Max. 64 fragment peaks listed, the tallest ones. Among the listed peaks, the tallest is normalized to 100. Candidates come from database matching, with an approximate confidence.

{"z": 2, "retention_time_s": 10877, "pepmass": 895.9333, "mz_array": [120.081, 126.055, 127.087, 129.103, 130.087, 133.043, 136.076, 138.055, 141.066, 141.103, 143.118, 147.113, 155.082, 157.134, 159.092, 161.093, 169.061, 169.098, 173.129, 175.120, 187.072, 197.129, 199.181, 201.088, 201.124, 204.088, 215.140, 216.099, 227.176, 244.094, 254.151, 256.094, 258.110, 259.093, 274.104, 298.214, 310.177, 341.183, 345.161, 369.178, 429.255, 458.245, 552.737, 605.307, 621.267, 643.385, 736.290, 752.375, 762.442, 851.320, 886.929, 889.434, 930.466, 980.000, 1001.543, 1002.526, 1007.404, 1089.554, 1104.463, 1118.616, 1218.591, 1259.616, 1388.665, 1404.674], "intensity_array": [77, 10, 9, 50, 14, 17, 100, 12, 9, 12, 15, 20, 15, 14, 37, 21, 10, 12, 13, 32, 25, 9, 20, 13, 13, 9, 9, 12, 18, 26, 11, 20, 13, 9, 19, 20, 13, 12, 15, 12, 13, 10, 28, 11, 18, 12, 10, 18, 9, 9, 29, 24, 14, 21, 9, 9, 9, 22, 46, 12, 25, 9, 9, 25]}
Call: EGSIWESLHFASHYK (0.99)
PTMs: none | Molecular formula: C83H115N21O24 | Theoretical neutral mass: 1789.8424 Da | Precursor error: +5.4 ppm | Share of listed intensity explained: 49% | Bond coverage: 11 of 14 | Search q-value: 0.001 | From protein: transketolase (692848, Q2F645) | Residues: 157-171 | Species: Bombyx mori | Neutral mass: 1789.852 Da | Order not shown by the fragments: E1-G2, A11-H13
Peaks accounted for:
120.081	imm F
129.103	y1-H2O+
130.087	y1-NH3+
136.076	imm Y
147.113	y1+
159.092	imm W
169.061	b2-H2O+
173.129	internal SI-CO
187.072	b2+
201.124	internal SI
256.094	b3-H2O+
274.104	b3+
310.177	y2+
369.178	b4-H2O+
605.307	y5+
752.375	y6+
886.929	prec-H2O++
889.434	y7+
1002.526	y8+
1089.554	y9+
1218.591	y10+
1404.674	y11+

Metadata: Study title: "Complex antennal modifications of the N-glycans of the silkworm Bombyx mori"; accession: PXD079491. Sample source (organism): Bombyx mori. The study characterises the N-glycome and N-glycoproteome of the silkworm Bombyx mori larvae and pupae, including virus-susceptible and virus-resistant strains, and finds glucuronylated and phosphorylcholine-modified glycans. The deposited run is a HILIC-enriched tryptic glycopeptide sample used to identify which proteins carry these glycans. Recorded for this sample: extract: HILIC glycopeptide enrichment, trypsin in-solution digest. Digest: trypsin. Instrument: Q Exactive HF (fragmentation by HCD).